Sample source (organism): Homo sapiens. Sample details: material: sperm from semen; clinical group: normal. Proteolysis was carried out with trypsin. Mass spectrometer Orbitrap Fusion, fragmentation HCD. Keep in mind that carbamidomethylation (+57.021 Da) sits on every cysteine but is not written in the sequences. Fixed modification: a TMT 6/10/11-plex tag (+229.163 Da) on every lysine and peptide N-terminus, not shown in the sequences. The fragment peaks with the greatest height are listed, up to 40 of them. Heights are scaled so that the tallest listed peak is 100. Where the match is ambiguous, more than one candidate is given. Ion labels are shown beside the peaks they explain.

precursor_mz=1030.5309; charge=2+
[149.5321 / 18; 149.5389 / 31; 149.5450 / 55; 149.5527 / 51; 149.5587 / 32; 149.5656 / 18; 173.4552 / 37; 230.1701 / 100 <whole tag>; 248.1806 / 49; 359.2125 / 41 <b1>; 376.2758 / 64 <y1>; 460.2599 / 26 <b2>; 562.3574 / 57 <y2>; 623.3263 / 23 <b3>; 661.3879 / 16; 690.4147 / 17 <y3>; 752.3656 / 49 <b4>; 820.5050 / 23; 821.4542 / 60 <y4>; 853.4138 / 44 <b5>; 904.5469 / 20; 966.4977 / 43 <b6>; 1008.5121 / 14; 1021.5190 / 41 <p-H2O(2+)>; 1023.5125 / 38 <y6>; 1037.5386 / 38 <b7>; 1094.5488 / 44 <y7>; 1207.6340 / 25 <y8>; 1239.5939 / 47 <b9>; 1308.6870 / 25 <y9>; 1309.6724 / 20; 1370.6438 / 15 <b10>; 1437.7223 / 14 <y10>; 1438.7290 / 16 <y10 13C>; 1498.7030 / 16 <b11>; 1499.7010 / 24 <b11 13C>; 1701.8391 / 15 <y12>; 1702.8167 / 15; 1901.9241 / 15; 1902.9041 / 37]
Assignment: ETYETLASDMQWK 0.90
Molecular formula: C86[13C]8H144N18[15N]2O29S | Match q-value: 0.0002 | Stretches of unproven order: S8-D9